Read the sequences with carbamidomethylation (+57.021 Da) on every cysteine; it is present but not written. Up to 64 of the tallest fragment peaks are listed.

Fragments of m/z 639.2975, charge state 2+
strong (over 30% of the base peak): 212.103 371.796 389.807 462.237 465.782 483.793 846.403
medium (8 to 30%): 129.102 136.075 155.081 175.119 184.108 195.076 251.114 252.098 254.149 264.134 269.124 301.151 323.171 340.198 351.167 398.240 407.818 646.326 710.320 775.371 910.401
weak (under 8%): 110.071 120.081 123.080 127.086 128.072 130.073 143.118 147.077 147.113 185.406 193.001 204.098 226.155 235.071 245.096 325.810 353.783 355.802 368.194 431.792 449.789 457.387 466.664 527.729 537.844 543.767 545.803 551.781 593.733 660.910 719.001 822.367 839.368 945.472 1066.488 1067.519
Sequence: NPGVAETM(ox)PM(ox)AK, probability 0.99
Modifications: oxidation on M8 and oxidation on M10
Calculated monoisotopic mass: 1276.5792 Da
Matched intensity: 42%
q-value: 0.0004
Source protein: Heat shock protein DnaJ-like (Synpcc7942_0812, Q31Q25)
Protein's organism: Synechococcus elongatus
Measured neutral mass: 1276.580 Da
Peak labels: [(212.103, "b2"), (846.403, "y8-CH4SO"), (462.237, "y4"), (269.124, "b3"), (910.401, "y8"), (195.076, "b2-NH3"), (252.098, "b3-NH3"), (129.102, "y1-H2O"), (254.149, "internal-PGV"), (710.320, "y6"), (340.198, "a4"), (351.167, "b4-NH3"), (398.240, "y4-CH4SO"), (184.108, "a2"), (646.326, "y6-CH4SO"), (251.114, "b3-H2O"), (147.113, "y1"), (368.194, "b4"), (945.472, "y9-CH4SO"), (839.368, "y7"), (1066.488, "y10")]

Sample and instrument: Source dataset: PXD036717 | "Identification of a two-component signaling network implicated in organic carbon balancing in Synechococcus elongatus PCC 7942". The sample under study is from Synechococcus elongatus PCC 7942 = FACHB-805. The sample: strain: PCC 7942; material: cells; genotype: sucrose export strain (CscB-SPS); extract: streptavidin-enriched biotinylated proteins; comparison: ManS-APEX2 bait versus parent strain without fusion. Proteolytic enzyme: trypsin. Instrument = Q Exactive. Processing: isotope clusters collapsed and converted to charge 1; other peaks left as measured.